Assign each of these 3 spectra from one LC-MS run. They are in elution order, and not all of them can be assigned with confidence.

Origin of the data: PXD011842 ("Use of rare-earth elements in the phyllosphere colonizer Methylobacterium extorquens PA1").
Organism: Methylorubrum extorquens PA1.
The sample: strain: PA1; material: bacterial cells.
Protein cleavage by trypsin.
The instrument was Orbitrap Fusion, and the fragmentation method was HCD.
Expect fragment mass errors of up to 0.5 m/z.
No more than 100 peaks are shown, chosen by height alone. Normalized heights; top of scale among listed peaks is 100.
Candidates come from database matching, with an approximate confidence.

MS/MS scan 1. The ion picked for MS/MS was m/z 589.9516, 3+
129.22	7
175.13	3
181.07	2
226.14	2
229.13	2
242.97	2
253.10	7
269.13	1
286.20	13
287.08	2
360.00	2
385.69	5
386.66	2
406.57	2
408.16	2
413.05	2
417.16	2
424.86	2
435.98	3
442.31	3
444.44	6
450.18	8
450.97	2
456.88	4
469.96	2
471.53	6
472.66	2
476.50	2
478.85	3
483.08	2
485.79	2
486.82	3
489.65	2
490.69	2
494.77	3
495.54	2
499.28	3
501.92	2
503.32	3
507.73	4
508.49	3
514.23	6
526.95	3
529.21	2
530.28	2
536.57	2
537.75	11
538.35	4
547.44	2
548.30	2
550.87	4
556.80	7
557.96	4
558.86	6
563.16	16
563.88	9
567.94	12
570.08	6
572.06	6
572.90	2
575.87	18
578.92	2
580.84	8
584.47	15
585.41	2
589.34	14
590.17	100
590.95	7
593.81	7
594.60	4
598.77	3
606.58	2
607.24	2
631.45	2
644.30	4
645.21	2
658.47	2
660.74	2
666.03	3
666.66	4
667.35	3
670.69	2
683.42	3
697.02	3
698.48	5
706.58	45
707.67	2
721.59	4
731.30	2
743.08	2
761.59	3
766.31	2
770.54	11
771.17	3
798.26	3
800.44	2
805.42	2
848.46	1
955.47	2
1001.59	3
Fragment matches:
- 175.13: y1
- 683.42: y6
- 385.69: y7^2+
- 450.18: y8^2+
- 507.73: y9^2+
- 593.81: y11^2+
- 706.58: y13^2+
- 471.53: y13^3+
- 514.23: y15^3+
- 229.13: b2
- 286.20: b3
- 698.48: b14^2+
- 770.54: y7 or y15^2+
Possible peptides:
- [+43.0058]-GQGAPKGDDESPRGPTR 0.85
- something unlisted 0.15
Mods: carbamylation on the N-terminus; Molecular formula: C70H114N26O28; Intensity explained: 22%; Species: Methylorubrum extorquens; Measured neutral mass: 1766.833 Da; Order taken from the database: G1-Q2, P5-K6, G7-D8, P12-G14, P15-T16

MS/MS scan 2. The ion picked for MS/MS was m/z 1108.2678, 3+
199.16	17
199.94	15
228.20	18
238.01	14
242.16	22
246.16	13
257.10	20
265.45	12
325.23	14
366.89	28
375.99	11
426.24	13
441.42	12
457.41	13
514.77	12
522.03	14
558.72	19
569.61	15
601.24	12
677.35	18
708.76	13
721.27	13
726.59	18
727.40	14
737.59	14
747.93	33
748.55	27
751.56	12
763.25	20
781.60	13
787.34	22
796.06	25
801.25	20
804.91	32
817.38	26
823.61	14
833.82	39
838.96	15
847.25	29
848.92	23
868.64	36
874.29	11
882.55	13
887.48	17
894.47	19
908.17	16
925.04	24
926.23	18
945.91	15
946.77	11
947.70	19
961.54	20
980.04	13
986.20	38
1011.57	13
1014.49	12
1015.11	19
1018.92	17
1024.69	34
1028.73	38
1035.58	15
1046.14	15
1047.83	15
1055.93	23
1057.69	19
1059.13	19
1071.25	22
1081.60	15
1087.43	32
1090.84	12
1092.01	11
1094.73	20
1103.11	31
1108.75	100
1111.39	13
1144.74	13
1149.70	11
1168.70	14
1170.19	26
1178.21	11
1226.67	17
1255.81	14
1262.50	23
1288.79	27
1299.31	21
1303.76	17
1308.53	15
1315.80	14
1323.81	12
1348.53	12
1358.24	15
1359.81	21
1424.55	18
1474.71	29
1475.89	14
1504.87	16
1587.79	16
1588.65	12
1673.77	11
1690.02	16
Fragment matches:
- 887.48: y8
- 1057.69: y10
- 1144.74: y11
- 1288.79: y13
- 1474.71: y15
- 1587.79: y16
- 1504.87: y29^2+
- 228.20: b2
- 747.93: b14^2+
- 868.64: b16^2+
- 925.04: b17^2+
- 242.16: y2-18
- 1323.81: y26-18^2+
- 1588.65: y16 13C
Possible peptides:
- [+43.0058]-IASESKRPGLILADIQLADGSSGLDAVNDLLK 0.30
- something unlisted 0.70
Measured neutral mass: 3321.782 Da

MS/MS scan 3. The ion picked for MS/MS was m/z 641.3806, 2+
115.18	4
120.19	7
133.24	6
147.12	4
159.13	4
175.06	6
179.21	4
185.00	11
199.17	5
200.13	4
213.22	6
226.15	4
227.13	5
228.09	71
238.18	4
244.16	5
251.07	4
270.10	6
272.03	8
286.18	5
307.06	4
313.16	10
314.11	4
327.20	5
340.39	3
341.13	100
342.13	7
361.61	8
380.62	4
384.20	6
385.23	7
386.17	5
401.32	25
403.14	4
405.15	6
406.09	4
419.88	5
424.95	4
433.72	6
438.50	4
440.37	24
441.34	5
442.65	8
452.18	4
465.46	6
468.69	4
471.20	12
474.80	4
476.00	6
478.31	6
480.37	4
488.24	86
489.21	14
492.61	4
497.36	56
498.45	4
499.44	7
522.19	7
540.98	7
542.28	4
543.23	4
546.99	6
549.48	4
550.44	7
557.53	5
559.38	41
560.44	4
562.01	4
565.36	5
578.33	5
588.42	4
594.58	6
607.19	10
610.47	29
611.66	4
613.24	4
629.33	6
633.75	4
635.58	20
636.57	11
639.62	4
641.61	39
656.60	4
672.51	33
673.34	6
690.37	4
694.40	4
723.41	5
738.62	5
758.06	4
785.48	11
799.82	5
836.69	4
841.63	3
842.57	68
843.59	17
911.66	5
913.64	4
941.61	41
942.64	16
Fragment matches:
- 401.32: y3
- 488.24: y4
- 559.38: y5
- 672.51: y6
- 785.48: y7
- 842.57: y8
- 941.61: y9
- 115.18: b1
- 228.09: b2
- 341.13: b3
- 440.37: b4
- 497.36: b5
- 610.47: b6
- 286.18: y2-18
- 542.28: y5-17
- 313.16: a3
- 471.20: y4-17 or y9^2+
- 441.34: b4 13C
- 489.21: y4 13C
- 498.45: b5 13C
- 560.44: y5 13C
- 611.66: b6 13C
- 673.34: y6 13C
- 843.59: y8 13C
- 942.64: y9 13C
Possible peptides:
- [+43.0058]-ALIVGLIASPER 0.90
Mods: carbamylation on the N-terminus; Molecular formula: C57H100N16O17; Intensity explained: 61%; Species: Methylorubrum extorquens; Measured neutral mass: 1280.747 Da; Order taken from the database: P10-R12